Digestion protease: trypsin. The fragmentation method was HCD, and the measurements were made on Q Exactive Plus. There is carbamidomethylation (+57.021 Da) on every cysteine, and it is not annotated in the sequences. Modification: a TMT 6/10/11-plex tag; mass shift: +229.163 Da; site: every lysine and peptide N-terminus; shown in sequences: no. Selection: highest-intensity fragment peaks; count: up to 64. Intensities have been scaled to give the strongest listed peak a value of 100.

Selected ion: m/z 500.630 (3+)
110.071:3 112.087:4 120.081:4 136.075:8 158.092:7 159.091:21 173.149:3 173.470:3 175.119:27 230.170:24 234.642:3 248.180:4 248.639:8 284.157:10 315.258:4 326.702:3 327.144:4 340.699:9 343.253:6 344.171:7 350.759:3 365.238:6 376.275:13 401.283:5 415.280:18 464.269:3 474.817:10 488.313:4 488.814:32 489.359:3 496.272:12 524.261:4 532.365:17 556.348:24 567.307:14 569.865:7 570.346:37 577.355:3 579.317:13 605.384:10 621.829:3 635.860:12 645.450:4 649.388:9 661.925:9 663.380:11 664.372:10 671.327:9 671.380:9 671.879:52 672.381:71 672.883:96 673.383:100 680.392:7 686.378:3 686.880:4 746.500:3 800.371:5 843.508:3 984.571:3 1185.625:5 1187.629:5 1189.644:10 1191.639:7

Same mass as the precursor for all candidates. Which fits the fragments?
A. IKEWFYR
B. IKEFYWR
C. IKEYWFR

Choice B, IKEFYWR. The b and y ion matches total 8 for A, 11 for B and 8 for C.

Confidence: 99%
Annotation:
m/z 570.35: b5(2+)
m/z 488.81: b4(2+)
m/z 175.12: y1
m/z 230.17: cleaved tag
m/z 159.09: imm. W
m/z 415.28: b3(2+)
m/z 579.32: y6(2+)
m/z 663.38: b6(2+)
m/z 671.33: y4
m/z 136.08: imm. Y
m/z 344.17: y2-NH3
m/z 158.09: y1-NH3
m/z 343.25: b1
m/z 800.37: y5
m/z 315.26: a1
m/z 120.08: imm. F
m/z 524.26: y3
m/z 112.09: imm. R-NH3
m/z 350.76: b2(2+)